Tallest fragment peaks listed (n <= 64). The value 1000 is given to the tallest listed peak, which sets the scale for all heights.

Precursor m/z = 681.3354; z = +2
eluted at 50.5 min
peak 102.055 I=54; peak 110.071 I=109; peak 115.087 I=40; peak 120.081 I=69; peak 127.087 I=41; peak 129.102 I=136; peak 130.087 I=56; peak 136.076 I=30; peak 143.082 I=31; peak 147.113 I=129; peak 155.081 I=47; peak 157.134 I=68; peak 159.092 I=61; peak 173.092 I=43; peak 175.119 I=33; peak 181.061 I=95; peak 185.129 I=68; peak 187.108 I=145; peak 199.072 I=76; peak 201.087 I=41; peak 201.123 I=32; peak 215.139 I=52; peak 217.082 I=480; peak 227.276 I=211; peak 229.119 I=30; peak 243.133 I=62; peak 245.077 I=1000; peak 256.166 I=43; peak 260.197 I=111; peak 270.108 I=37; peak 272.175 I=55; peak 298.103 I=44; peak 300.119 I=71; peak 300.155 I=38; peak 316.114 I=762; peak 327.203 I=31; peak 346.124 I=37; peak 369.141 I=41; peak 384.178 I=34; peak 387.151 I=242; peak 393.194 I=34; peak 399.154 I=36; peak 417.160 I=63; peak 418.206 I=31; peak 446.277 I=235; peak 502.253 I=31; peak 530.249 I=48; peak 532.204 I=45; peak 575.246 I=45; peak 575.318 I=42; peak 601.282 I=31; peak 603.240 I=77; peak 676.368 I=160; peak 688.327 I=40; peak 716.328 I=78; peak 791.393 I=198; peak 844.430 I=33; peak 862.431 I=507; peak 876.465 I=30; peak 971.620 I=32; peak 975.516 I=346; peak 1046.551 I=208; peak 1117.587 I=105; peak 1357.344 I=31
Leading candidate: DEAALADTEWLK
Confidence: 99%
Alternative assignments: -
Modified residues: none
Mass error: +3.8 ppm
Share of listed intensity explained: 75%
Bond coverage: 10 of 11
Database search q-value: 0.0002
Observed mass: 1360.656 Da
Order not shown by the fragments: D1-E2
Ions assigned: 102.055 -> imm E, 115.087 -> AA-CO internal, 129.102 -> y(1)-H2O, 130.087 -> y(1)-NH3, 143.082 -> AA internal, 147.113 -> y(1), 157.134 -> AL-CO internal, 159.092 -> imm W, 173.092 -> EA-CO internal, 185.129 -> AL internal, 201.087 -> EA internal, 217.082 -> a(2), 245.077 -> b(2), 256.166 -> AAL internal, 260.197 -> y(2), 298.103 -> b(3)-H2O, 300.155 -> LAD internal, 316.114 -> b(3), 327.203 -> AALA internal, 346.124 -> DTE internal, 369.141 -> b(4)-H2O, 387.151 -> b(4), 417.160 -> ADTE internal, 446.277 -> y(3), 532.204 -> DTEW internal, 575.318 -> y(4), 676.368 -> y(5), 791.393 -> y(6), 862.431 -> y(7), 975.516 -> y(8), 1046.551 -> y(9), 1117.587 -> y(10)

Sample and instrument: Proteins were digested with trypsin. Acquired with HCD fragmentation.